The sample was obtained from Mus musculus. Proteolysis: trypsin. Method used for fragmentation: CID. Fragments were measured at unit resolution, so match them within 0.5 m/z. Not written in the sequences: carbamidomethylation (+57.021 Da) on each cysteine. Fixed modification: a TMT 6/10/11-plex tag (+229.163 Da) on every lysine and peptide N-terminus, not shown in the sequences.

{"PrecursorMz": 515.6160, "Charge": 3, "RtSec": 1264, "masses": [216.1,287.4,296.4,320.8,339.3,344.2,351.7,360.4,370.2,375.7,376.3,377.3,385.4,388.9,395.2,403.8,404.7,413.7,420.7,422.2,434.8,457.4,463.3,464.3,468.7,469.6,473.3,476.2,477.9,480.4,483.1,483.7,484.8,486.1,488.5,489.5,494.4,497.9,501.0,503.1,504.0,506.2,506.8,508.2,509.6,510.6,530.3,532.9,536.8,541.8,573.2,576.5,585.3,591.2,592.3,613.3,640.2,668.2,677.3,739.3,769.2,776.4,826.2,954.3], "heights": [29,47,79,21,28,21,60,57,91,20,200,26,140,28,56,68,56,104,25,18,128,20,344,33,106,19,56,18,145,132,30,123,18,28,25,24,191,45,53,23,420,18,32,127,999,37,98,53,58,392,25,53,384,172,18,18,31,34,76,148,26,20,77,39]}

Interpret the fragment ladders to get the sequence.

Converting the precursor at m/z 515.6160 (3+) to neutral mass gives 1543.826 Da.

y-ion series, C-terminus onward, starting at 19.018 (water plus a proton):
y1 376.3: +357.3 = K(+229.16)
y2 463.3: +87.0 = S
y3 591.2: +127.9 = Q
The whole peptide (MH+) lies 953.6 above the last y ion, matching an unassigned stretch

b ions: N-terminus first, starting mass one proton (1.007):
b? 668.2: +667.2 = an unassigned stretch
b? 739.3: +71.1 = A
b? 826.2: +86.9 = S
b? 954.3: +128.1 = Q
Last b ion to MH+ minus water: 572.5 = an unassigned stretch

These singly charged ions give only part of the sequence: {667.2}ASQQSK.

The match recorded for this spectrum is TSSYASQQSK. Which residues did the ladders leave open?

The gap of 667.2 is [TMT6plex]-TSSY, calculated 667.338.
Peptide mass: 1543.825 Da (calculated).

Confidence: near certain
Fragment ions: y1+ 376.3, y2+ 463.3, y3+ 591.2, y5++ 403.8, b4+ 668.2, b5+ 739.3, b5++ 370.2, b6+ 826.2, b6++ 413.7, b7+ 954.3, b7++ 477.9, b8++ 541.8, b9++ 585.3, y3-H2O+ 573.2, b7-H2O++ 468.7, precursor-H2O+++ 509.6, y1+ iso1 377.3, y2+ iso1 464.3, y3+ iso1 592.3